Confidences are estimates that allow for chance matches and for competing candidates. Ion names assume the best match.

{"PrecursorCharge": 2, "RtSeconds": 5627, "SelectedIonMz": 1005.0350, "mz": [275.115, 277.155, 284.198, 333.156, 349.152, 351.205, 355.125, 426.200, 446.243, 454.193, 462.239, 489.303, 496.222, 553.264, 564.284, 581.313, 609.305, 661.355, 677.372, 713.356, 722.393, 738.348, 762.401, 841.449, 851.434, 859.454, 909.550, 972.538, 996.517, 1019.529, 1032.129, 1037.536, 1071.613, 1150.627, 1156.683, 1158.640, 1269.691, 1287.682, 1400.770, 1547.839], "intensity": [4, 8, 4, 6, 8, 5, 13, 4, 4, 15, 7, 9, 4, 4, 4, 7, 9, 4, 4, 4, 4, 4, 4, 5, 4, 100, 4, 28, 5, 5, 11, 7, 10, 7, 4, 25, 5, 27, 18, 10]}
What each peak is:
* 277.155 = b(2)
* 333.156 = GQF internal
* 349.152 = YGQ internal
* 446.243 = GQFL internal
* 462.239 = b(4)
* 489.303 = y(4)
* 496.222 = YGQF internal
* 581.313 = a(5)
* 609.305 = b(5)
* 661.355 = y(6)
* 722.393 = b(6)
* 762.401 = y(7)
* 841.449 = y(8)-H2O
* 851.434 = b(7)
* 859.454 = y(8)
* 972.538 = y(9)
* 996.517 = parent-NH3 2+
* 1019.529 = b(9)-H2O
* 1037.536 = b(9)
* 1071.613 = y(10)
* 1150.627 = b(10)
* 1158.640 = y(11)
* 1269.691 = y(12)-H2O
* 1287.682 = y(12)
* 1400.770 = y(13)
* 1547.839 = y(14)
Candidate: IYGQFLESVIPTGDTQLK - 0.99
Mods: none
Chemical formula: C92H145N21O29
Precursor mass error: +1.9 ppm
Cleavages seen: 11 of 17
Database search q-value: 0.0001
Taxon: Chlamydomonas reinhardtii
Order taken from the database: I1-Y2, G3-Q4, G13-D14, T15-K18

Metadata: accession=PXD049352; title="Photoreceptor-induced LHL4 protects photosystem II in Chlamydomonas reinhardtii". The sample analysed here came from Chlamydomonas reinhardtii. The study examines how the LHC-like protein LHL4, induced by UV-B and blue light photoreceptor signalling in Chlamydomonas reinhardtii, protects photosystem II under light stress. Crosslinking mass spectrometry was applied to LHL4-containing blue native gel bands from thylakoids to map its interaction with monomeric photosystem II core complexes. Mildly lysed cells crosslinked with DMTMM, thylakoids purified and separated by BN-PAGE; LHL4 bands excised, re-crosslinked, in-gel digested; 180 min LC gradient, Orbitrap Exploris 480, stepped HCD, charge 3-8. The peptides result from digestion with trypsin. Which instrument? Orbitrap Exploris 480.